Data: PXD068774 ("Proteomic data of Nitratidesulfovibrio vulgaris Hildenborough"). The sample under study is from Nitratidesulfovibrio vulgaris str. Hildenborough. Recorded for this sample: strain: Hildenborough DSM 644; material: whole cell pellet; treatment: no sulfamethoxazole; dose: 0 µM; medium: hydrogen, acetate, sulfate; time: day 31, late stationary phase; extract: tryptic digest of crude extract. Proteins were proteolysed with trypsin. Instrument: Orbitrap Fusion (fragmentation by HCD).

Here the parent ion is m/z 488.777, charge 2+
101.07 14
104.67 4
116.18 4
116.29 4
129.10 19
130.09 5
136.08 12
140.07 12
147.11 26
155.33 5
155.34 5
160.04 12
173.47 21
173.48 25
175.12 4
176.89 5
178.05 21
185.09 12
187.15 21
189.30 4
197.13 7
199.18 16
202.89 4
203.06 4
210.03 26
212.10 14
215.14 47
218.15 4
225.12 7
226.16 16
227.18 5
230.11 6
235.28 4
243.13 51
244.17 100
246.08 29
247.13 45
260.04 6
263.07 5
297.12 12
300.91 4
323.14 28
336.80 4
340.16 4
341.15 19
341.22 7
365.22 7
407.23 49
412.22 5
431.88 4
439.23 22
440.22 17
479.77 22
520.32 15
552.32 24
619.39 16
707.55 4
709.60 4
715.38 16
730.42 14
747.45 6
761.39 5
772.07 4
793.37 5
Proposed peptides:
1. QTQVIYPK [high]
Chemical formula: C45H73N11O13
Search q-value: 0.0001
Protein's organism: Nitratidesulfovibrio vulgaris
Measured neutral mass: 975.539 Da
Order taken from the database: Q1-T2
Ion assignments:
101.07 14 a1
104.67 4 ?
116.18 4 ?
116.29 4 ?
129.10 19 y1-H2O
130.09 5 y1-NH3
136.08 12 imm(Y)
140.07 12 ?
147.11 26 y1
155.33 5 ?
155.34 5 ?
160.04 12 ?
173.47 21 ?
173.48 25 ?
175.12 4 ?
176.89 5 ?
178.05 21 ?
185.09 12 ?
187.15 21 ?
189.30 4 ?
197.13 7 ?
199.18 16 ?
202.89 4 ?
203.06 4 ?
210.03 26 ?
212.10 14 b2-H2O
215.14 47 ?
218.15 4 ?
225.12 7 ?
226.16 16 y2-H2O
227.18 5 ?
230.11 6 b2
235.28 4 ?
243.13 51 ?
244.17 100 y2
246.08 29 ?
247.13 45 ?
260.04 6 ?
263.07 5 ?
297.12 12 ?
300.91 4 ?
323.14 28 ?
336.80 4 ?
340.16 4 b3-H2O
341.15 19 b3-NH3
341.22 7 internal-QVI
365.22 7 ?
407.23 49 y3
412.22 5 ?
431.88 4 ?
439.23 22 b4-H2O
440.22 17 b4-NH3
479.77 22 precursor-H2O 2+
520.32 15 y4
552.32 24 b5-H2O
619.39 16 y5
707.55 4 ?
709.60 4 ?
715.38 16 b6-H2O
730.42 14 y6-NH3
747.45 6 y6
761.39 5 ?
772.07 4 ?
793.37 5 ?